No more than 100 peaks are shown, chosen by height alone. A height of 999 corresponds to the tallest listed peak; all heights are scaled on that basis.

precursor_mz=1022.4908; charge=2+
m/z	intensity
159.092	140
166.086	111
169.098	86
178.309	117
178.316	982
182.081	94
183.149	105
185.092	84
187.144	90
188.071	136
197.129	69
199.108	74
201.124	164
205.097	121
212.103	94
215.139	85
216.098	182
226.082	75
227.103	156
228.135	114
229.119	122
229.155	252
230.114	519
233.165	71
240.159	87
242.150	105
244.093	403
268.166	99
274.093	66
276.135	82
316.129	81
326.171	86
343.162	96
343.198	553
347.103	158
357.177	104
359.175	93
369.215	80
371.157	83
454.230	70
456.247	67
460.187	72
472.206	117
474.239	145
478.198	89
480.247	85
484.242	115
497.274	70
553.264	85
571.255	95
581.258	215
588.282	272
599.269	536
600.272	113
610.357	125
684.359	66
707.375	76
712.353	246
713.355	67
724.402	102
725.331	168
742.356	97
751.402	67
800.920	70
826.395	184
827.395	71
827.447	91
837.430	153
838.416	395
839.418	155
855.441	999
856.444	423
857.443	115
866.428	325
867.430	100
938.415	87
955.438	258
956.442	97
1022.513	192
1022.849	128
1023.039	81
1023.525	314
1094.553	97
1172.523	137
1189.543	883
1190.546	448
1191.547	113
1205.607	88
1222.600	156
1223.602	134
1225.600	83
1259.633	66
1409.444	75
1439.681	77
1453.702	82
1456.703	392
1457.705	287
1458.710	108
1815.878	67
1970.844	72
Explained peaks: y4 at 478.198, y11 at 1189.543, y14 at 1456.703, b2 at 230.114, b3 at 343.198, b4 at 474.239, b5 at 588.282, b7 at 742.356, b8 at 855.441, b12 at 1225.600, b14 at 1453.702, y4-H2O at 460.187, y11-NH3 at 1172.523, y14-NH3 at 1439.681, b2-H2O at 212.103, b3-NH3 at 326.171, b5-NH3 at 571.255, b7-NH3 at 725.331, b8-H2O at 837.430, b8-NH3 at 838.416, a8 at 827.447, internal PGL at 268.166, internal DIN at 343.162, internal NEC at 347.103, internal INE at 357.177, internal LMN at 359.175, internal PDSA at 371.157, internal LDIN at 456.247, internal DINE at 472.206, internal PGLPD at 480.247, internal PDSAL at 484.242, internal PDSALD at 599.269, internal PDSALD 13C at 600.272, b8-NH3 13C at 839.418, b8 13C at 856.444, b8 13C2 at 857.443, y11 13C at 1190.546, y11 13C2 at 1191.547, y14 13C at 1457.705, y14 13C2 at 1458.710
Top candidate: TQLMNPGLPDSALDINECL
Conf.: 0.99
Theoretical neutral mass: 2042.9653 Da
Precursor mass error: +0.9 ppm
Intensity explained: 52%
Source protein: Glypican-3 (GPC3, P51654)
Taxon: Homo sapiens

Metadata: The material is from Homo sapiens. Sample conditions: method: Orbitrap Fusion Lumos, chymotrypsin digest, EThcD. The proteins underwent chymotrypsin digestion. Fragmentation type: HCD.